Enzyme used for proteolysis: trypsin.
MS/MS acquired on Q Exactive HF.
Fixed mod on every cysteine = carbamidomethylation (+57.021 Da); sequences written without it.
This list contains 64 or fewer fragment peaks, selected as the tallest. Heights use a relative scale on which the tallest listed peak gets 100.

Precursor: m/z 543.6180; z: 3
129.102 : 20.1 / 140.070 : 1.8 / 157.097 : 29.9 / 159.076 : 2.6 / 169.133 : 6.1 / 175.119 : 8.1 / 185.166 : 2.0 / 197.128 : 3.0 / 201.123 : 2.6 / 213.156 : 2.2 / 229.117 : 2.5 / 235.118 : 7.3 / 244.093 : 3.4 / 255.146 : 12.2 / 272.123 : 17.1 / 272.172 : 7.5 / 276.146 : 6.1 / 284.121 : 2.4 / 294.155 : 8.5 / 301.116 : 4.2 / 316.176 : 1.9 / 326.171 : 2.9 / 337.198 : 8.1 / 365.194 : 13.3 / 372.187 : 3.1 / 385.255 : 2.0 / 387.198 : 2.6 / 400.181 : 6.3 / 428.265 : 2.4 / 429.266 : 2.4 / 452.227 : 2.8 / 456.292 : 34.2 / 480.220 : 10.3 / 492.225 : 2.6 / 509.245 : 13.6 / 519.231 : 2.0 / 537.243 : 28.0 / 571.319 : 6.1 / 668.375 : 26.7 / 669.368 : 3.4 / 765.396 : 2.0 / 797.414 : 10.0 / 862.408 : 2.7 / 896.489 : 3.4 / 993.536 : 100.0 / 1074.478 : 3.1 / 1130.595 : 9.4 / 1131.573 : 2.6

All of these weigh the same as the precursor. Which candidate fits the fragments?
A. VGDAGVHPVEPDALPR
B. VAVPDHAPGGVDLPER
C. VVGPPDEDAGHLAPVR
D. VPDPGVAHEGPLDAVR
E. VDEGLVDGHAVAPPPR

A: VGDAGVHPVEPDALPR.

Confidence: 99%
Identified fragments: y9 993.54, y4 456.29, b2 157.10, y6 668.38, a2 129.10, b3 272.12, internal-AGVH 365.19, y2-NH3 255.15, y7 797.41, y10 1130.60, internal-GVH 294.16, y1 175.12, y2 272.17, internal-HP 235.12, b5 400.18, internal-PV-CO 169.13, y5 571.32, internal-GDAG 301.12, y8 896.49, internal-GDA 244.09, a5 372.19, internal-PV 197.13, internal-PVE 326.17, internal-VE-CO 201.12, internal-VE 229.12, y15^2 765.40, y3 385.26